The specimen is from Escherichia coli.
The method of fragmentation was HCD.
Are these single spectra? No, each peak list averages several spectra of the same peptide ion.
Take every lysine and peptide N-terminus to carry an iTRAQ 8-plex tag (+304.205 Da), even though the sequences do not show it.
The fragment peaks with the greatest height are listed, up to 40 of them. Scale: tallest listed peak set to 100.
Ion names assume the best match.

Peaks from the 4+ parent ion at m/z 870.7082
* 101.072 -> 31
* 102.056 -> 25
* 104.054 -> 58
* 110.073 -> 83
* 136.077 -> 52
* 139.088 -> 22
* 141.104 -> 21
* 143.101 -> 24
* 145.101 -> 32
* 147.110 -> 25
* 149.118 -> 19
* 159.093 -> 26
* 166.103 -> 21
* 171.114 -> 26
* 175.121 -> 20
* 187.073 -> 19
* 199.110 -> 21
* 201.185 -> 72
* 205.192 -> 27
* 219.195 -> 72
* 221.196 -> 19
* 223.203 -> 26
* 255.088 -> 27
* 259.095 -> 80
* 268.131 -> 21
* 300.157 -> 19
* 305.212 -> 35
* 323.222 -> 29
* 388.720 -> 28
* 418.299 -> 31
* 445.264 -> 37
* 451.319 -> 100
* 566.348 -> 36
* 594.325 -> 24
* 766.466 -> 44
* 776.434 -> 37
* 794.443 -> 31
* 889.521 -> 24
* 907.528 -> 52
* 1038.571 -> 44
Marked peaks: 451.319 -> y1, 566.348 -> y2, 766.466 -> y4, 594.325 -> b3, 794.443 -> b5, 907.528 -> b6, 1038.571 -> b7, 776.434 -> b5-H2O, 889.521 -> b6-H2O, 300.157 -> int LGE, 102.056 -> imm. E, 104.054 -> imm. M, 305.212 -> intact tag
Match: SMALSLMLGEAGFTPTSIDTTADVSLDK (90%)
Modified residues: only the fixed ones | Molecular formula: C137[13C]14H251N35[15N]2O51S2 | Explained intensity: 37% | Source protein: Peroxiredoxin OsmC (osmC, P0C0L2)